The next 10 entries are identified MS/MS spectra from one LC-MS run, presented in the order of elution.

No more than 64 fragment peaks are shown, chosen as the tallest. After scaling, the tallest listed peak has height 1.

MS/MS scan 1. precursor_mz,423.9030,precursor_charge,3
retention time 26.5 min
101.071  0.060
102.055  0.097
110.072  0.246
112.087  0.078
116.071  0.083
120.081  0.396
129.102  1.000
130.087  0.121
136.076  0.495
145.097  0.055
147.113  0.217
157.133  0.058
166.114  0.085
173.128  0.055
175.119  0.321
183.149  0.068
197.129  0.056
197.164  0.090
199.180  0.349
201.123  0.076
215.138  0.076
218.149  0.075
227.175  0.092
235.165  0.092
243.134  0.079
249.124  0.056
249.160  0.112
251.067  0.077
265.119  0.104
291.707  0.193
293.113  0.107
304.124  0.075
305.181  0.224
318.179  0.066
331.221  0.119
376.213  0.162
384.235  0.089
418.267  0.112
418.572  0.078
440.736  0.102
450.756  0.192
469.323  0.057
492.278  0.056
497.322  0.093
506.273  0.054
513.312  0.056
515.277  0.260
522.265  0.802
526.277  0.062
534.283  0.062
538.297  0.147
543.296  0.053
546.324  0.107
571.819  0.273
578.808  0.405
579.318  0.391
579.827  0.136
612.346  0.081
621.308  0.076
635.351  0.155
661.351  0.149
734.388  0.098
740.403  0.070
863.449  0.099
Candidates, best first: {"ILYELSGYRR": "confident, 99%"}
Fragment matches: y8++ = 522.265 | immonium Y = 136.076 | y9++ = 578.808 | a2 = 199.180 | y1 = 175.119 | y6++ = 376.213 | prec++ = 635.351 | y2 = 331.221 | y7++ = 440.736 | y6-NH3 = 734.388 | immonium E = 102.055 | b2 = 227.175 | y2++ = 166.114 | immonium R-NH3 = 112.087 | y5-NH3 = 621.308 | y4-NH3 = 534.283

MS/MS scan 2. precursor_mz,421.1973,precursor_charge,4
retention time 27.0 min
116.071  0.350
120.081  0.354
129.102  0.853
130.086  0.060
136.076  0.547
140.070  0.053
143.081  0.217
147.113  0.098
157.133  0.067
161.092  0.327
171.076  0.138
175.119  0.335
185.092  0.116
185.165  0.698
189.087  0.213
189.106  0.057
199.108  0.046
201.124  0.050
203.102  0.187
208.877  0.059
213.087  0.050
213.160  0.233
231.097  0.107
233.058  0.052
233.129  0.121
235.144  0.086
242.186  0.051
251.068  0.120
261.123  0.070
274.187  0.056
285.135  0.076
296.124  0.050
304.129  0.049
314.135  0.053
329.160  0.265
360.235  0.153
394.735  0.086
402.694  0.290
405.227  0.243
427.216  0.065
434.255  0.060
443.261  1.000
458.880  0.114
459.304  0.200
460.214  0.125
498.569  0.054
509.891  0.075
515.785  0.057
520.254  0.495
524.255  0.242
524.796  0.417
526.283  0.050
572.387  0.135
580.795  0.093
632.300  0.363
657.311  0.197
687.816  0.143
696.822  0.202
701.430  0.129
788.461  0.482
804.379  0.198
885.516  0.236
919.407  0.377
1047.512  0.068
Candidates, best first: {"TSTECLKDFHDMVR": "fairly confident, 90%"}
Fragment matches: y4 = 520.254 | y7 = 919.407 | y10++ = 632.300 | immonium F = 120.081 | y1 = 175.119 | a2 = 161.092 | y6++ = 402.694 | y5++ = 329.160 | y3 = 405.227 | y8++ = 524.255 | b2 = 189.087 | y11++ = 696.822 | y6 = 804.379 | y5 = 657.311 | y11-H2O++ = 687.816 | b2-H2O = 171.076 | y9++ = 580.795 | y8 = 1047.512 | y2 = 274.187 | y12+++ = 498.569

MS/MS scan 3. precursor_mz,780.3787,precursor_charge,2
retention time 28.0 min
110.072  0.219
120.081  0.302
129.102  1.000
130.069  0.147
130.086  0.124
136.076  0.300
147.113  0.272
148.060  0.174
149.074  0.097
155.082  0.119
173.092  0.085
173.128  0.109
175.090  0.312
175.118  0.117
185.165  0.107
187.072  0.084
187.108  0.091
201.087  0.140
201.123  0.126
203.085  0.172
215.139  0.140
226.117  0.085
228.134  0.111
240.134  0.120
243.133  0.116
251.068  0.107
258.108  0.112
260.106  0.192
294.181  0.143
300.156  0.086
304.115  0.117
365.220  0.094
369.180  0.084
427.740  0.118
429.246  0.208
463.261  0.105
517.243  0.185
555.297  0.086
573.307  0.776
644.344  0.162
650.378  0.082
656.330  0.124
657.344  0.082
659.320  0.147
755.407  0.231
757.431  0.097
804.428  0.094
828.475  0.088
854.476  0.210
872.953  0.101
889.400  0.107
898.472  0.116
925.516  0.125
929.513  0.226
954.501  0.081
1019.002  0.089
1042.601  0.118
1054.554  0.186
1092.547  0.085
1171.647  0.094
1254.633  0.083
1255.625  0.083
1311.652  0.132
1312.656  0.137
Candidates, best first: {"LEPGVDYEIDPQGK": "fairly confident, 90%"}
Fragment matches: y1-H2O = 129.102 | immonium Y = 136.076 | y1 = 147.113 | y4 = 429.246 | y12++ = 659.320 | a2 = 215.139 | y1-NH3 = 130.086 | b2 = 243.133 | y2-NH3 = 187.108

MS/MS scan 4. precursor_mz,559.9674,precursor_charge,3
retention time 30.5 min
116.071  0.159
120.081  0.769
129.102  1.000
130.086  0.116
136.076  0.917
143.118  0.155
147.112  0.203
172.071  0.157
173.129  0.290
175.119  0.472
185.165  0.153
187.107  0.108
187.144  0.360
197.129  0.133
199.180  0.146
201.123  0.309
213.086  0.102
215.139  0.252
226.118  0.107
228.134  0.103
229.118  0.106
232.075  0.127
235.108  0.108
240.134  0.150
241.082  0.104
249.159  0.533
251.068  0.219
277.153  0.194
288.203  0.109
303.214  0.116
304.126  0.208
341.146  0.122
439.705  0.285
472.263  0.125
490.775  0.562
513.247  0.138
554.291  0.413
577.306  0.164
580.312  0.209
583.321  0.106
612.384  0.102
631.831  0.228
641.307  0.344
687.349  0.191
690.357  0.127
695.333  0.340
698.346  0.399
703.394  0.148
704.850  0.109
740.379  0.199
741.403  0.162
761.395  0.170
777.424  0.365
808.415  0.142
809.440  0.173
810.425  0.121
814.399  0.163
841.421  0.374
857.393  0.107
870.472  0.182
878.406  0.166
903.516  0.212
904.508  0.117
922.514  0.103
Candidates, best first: {"RLSPEDFNLRQFR": "fairly confident, 90%"}
Fragment matches: immonium F = 120.081 | y7++ = 490.775 | y1 = 175.119 | prec-NH3+++ = 554.291 | b6 = 698.346 | y12++ = 761.395 | y11++ = 704.850 | b5 = 583.321

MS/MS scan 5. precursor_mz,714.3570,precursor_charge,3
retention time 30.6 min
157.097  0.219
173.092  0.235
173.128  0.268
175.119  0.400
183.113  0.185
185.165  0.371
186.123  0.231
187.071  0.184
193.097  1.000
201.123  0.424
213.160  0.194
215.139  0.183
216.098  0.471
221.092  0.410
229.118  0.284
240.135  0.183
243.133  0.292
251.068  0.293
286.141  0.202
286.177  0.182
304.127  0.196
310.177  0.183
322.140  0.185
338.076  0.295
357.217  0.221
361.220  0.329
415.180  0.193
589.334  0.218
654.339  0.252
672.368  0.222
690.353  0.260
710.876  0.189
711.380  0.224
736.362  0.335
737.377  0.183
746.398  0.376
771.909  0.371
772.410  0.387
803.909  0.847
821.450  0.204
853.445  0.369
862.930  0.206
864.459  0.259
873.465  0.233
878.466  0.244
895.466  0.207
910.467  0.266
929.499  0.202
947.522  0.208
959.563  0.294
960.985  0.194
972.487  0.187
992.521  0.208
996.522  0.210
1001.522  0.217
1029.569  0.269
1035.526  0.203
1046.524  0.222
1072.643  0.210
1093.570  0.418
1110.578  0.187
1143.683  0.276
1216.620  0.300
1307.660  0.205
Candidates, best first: {"GYTNVDALDVTQKM(ox)LDVSR": "confident, 99%"}
Fragment matches: a2 = 193.097 | y14++ = 803.909 | y9 = 1093.570 | b2 = 221.092 | y1 = 175.119 | y14-CH4SO++ iso1 = 772.410 | y13++ = 746.398 | y14-CH4SO++ = 771.909 | y15++ = 853.445 | y6 = 736.362 | y3 = 361.220 | y9-CH4SO = 1029.569 | y16++ = 910.467 | y7 = 864.459 | y11++ = 654.339 | y16-CH4SO++ = 878.466 | y12++ iso1 = 711.380 | y6-CH4SO = 672.368 | y5 = 589.334 | y8 = 992.521 | y11 = 1307.660 | y15-CH4SO++ = 821.450 | internal VDA = 286.141 | b3-H2O = 304.127 | y17++ = 960.985 | internal DALD = 415.180 | y12++ = 710.876 | b3 = 322.140

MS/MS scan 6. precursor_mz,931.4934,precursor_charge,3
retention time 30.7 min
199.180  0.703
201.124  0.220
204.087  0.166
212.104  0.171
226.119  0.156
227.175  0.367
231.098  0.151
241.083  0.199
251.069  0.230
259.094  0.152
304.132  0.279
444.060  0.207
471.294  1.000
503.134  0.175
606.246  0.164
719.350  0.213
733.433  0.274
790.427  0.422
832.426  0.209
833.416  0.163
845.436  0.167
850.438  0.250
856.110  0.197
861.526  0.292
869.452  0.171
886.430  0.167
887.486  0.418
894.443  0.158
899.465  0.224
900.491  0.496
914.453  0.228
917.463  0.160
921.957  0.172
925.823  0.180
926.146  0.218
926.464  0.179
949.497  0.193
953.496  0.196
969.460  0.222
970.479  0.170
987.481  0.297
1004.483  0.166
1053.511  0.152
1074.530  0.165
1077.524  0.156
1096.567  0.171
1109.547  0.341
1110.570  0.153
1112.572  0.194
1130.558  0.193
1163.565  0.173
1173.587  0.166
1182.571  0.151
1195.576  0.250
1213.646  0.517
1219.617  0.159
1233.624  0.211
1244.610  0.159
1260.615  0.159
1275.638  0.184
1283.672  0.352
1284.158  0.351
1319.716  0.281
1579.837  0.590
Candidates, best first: {"IITTGDKGTPTQPYTEDIKYVPNLK": "fairly confident, 90%"}
Fragment matches: y4 = 471.294 | a2 = 199.180 | y13 = 1579.837 | b12 = 1213.646 | y13++ = 790.427 | b9 = 887.486 | b2 = 227.175 | y23++ = 1283.672 | y7 = 861.526 | y11 = 1319.716 | y6 = 733.433 | y23+++ = 856.110 | y16++ = 953.496 | prec-NH3+++ = 925.823 | y19++ = 1096.567 | y14-H2O++ = 845.436 | y21-H2O++ = 1173.587 | internal PYTED = 606.246

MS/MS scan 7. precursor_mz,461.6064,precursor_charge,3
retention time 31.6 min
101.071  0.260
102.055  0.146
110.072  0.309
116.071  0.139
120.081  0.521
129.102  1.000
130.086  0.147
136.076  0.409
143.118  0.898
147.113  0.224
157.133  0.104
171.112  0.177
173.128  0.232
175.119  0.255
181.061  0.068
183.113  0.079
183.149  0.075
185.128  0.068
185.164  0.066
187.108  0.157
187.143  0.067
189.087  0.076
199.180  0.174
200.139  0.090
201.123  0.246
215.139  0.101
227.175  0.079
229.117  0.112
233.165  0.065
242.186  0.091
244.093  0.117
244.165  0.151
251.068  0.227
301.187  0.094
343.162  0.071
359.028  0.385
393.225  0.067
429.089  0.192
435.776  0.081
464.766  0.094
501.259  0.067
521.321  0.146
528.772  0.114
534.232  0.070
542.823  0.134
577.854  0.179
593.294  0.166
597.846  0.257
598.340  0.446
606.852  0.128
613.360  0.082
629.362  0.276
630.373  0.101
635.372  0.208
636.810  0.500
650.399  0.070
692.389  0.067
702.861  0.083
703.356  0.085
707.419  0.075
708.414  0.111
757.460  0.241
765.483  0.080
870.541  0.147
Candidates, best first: {"GLQDVLKTNLGPK": "confident, 99%"}
Fragment matches: y1-H2O = 129.102 | a2 = 143.118 | y11-NH3++ = 598.340 | y6 = 629.362 | immonium Q = 101.071 | y11-H2O++ = 597.846 | y7 = 757.460 | y1 = 147.113 | b2 = 171.112 | y2 = 244.165 | y1-NH3 = 130.086 | y8 = 870.541 | y10++ = 542.823 | y11++ = 606.852 | y3 = 301.187 | y8++ = 435.776 | internal QDV = 343.162

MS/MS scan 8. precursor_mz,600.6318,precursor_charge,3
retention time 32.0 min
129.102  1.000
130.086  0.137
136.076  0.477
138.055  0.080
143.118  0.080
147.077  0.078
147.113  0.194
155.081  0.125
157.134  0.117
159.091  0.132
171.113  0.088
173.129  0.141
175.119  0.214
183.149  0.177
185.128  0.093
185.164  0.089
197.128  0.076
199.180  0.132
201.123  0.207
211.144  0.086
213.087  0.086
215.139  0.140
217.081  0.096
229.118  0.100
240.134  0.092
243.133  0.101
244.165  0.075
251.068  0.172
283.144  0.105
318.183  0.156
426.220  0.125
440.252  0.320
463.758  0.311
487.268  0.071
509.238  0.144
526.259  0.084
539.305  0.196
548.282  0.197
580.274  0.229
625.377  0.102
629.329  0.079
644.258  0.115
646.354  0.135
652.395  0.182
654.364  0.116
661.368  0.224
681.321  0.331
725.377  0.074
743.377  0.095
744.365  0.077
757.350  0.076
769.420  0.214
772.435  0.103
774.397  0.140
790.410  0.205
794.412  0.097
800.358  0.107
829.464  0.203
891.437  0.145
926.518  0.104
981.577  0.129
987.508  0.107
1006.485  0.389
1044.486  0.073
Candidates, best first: {"DRYILETDLTACGTTK": "fairly confident, 90%"}
Fragment matches: y1-H2O = 129.102 | immonium Y = 136.076 | b8 = 1006.485 | y7 = 681.321 | y6 = 580.274 | b5 = 661.368 | b6 = 790.410 | b4 = 548.282 | y1 = 147.113 | y5 = 509.238 | y1-NH3 = 130.086 | y8 = 794.412

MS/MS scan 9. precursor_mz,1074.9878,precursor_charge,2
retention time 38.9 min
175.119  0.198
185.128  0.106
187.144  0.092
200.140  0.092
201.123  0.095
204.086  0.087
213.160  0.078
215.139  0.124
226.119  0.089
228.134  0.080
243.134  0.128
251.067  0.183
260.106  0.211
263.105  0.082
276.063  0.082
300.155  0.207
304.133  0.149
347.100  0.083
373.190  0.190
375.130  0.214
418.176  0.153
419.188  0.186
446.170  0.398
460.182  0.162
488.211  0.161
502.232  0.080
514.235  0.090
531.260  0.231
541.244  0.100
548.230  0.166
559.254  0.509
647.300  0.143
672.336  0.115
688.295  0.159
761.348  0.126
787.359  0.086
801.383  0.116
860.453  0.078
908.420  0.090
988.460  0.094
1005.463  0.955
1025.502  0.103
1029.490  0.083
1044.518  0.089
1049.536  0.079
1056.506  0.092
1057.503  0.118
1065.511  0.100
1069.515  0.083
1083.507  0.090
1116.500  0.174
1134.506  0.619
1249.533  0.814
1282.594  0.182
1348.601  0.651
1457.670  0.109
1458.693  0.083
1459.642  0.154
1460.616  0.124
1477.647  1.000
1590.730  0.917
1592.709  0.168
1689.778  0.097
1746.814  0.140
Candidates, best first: {"IADCGVIEVDEPFNVERED": "fairly confident, 90%"}
Fragment matches: y12 = 1477.647 | y8 = 1005.463 | y13 = 1590.730 | y10 = 1249.533 | y11 = 1348.601 | y9 = 1134.506 | b6 = 559.254 | a6 = 531.260 | internal DCGV = 375.130 | internal CGV = 260.106 | b3 = 300.155 | internal CGVI = 373.190 | y3 = 419.188 | y9-H2O = 1116.500 | y4 = 548.230 | b5 = 460.182 | internal EPFN = 488.211 | y12-H2O = 1459.642 | y5 = 647.300 | y15 = 1746.814 | internal IE = 243.134 | y6 = 761.348 | internal IE-CO = 215.139 | y12-NH3 = 1460.616 | b8 = 801.383 | b7 = 672.336 | b2 = 185.128 | b6-H2O = 541.244 | y13-NH3++ = 787.359 | internal ADCG = 347.100 | internal DCG = 276.063 | internal VI = 213.160

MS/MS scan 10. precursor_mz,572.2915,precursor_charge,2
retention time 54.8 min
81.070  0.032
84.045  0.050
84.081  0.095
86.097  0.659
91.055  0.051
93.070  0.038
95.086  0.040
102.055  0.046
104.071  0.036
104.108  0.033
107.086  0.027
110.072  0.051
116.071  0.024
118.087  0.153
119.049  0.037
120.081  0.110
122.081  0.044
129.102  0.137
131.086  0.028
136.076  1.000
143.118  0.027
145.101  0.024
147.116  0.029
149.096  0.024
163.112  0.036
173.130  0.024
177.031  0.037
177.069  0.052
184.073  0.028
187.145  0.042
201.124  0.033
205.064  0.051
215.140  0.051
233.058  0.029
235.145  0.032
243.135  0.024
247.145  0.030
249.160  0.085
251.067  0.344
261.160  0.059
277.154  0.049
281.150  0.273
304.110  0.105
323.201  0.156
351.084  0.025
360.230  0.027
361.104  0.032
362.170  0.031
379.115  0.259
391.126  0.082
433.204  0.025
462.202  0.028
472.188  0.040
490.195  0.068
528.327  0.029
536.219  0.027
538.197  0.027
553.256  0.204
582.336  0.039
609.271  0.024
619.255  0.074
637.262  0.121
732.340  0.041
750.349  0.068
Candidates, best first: {"TCADVFILYV": "fairly confident, 90%"}
Fragment matches: immonium Y = 136.076 | immonium L/I = 86.097 | y2 = 281.150 | y1 = 118.087 | b6 = 637.262 | immonium F = 120.081 | internal LY-CO = 249.160 | b4 = 391.126 | b6-H2O = 619.255 | b7 = 750.349 | b5 = 490.195 | internal FI = 261.160 | a2 = 177.069 | b2 = 205.064 | internal LY = 277.154 | b7-H2O = 732.340 | b5-H2O = 472.188 | internal DVF = 362.170 | internal VF = 247.145 | a5 = 462.202 | internal VFI = 360.230 | a6 = 609.271

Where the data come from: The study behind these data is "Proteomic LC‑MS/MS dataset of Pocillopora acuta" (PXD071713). The biological source of the sample is Pocillopora acuta. Conditions of this sample: material: whole larvae (pool of 10); time: planula larva. For digestion, trypsin was used. Instrument: Q Exactive HF, HCD.